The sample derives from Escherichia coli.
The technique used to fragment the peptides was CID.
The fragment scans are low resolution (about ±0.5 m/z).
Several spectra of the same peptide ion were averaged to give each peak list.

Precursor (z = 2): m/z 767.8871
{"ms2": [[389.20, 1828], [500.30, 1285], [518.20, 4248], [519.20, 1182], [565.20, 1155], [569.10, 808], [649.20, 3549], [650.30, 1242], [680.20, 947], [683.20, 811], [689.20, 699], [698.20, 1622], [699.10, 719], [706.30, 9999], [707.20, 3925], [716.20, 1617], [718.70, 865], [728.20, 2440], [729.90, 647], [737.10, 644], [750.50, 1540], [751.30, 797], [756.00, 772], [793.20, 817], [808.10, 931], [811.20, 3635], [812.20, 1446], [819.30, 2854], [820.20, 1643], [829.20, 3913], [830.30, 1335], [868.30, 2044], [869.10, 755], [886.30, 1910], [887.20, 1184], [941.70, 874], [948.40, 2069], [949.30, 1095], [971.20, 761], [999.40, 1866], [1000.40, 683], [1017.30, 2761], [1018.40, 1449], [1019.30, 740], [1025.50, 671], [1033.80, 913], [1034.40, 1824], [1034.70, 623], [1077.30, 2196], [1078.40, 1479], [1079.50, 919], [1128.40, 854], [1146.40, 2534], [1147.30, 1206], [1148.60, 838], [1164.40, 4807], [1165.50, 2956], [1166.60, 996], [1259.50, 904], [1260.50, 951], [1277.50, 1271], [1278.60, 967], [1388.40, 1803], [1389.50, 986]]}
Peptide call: GTVISEEIGMELEK
Posterior probability: 0.99
Modifications: none | Theoretical neutral mass: 1533.7596 Da | Matched intensity: 78% | Source protein: Chaperonin GroEL (groEL, P0A6F5) | Organism: Escherichia coli
Labelled peaks:
389.20 y3
518.20 y4
519.20 y4 M+1
569.10 b6-18
649.20 y5
650.30 y5 M+1
689.20 y6-17
698.20 b7-18
699.10 b7-18 M+1
706.30 y6
707.20 y6 M+1
716.20 b7
811.20 b8-18
812.20 b8-18 M+1
819.30 y7
820.20 y7 M+1
829.20 b8
830.30 b8 M+1
868.30 b9-18
886.30 b9
887.20 b9 M+1
948.40 y8
949.30 y8 M+1
999.40 b10-18
1000.40 b10-18 M+1
1017.30 b10
1018.40 b10 M+1
1077.30 y9
1078.40 y9 M+1
1128.40 b11-18
1146.40 b11
1147.30 b11 M+1
1164.40 y10
1165.50 y10 M+1
1259.50 b12
1260.50 y11-17
1277.50 y11
1278.60 y11 M+1
1388.40 b13
1389.50 b13 M+1